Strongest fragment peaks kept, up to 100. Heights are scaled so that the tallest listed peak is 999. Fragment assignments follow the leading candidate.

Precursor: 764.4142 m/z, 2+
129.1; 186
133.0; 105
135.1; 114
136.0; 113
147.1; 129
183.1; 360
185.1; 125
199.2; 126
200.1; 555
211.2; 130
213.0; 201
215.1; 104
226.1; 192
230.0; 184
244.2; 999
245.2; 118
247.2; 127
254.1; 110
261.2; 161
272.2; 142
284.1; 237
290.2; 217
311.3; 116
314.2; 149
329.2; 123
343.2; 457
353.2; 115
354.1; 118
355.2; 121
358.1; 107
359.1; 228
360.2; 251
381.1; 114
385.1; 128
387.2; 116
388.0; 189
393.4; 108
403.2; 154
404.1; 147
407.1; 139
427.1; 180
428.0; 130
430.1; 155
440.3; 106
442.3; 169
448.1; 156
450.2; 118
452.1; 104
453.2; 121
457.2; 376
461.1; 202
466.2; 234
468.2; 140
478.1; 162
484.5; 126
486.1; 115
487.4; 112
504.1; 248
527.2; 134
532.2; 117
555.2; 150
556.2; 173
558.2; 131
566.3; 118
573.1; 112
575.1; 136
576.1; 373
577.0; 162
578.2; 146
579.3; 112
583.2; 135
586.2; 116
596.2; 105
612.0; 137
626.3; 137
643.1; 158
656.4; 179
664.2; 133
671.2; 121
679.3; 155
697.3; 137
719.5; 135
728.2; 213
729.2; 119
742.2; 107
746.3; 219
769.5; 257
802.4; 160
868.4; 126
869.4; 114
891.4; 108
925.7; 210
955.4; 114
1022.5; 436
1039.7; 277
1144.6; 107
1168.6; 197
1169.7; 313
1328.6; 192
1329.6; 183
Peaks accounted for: {"147.1": "y1", "244.2": "y2", "343.2": "y3", "442.3": "y4", "656.4": "y6", "769.5": "y7", "868.4": "y8", "925.7": "y9", "1039.7": "y10", "1328.6": "y12", "200.1": "b2", "360.2": "b3", "129.1": "y1-18", "576.1": "y11-18^2", "183.1": "b2-17", "586.2": "b5-17", "643.1": "b6-17", "742.2": "b7-17", "461.1": "a4", "1168.6": "y11 or b11-17", "1329.6": "y12 iso1"}
ID: AQC[Carbamidomethyl]ENGVLTIVVPK [very high]
Modifications: carbamidomethylation on C3
Formula: C66H114N18O21S
Calculated mass: 1526.8127 Da
Matched intensity: 32%
Protein: Uncharacterized protein (LOC101268271, A0A3Q7G024)
Taxon: Solanum lycopersicum

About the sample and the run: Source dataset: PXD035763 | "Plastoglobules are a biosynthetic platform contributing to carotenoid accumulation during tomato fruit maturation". Biological source: Solanum lycopersicum. Sample details: strain: Micro-Tom; material: fruit plastoglobules. The protease here was trypsin. MS used: Orbitrap Exploris 480. Expect fragment mass errors of up to 0.5 m/z.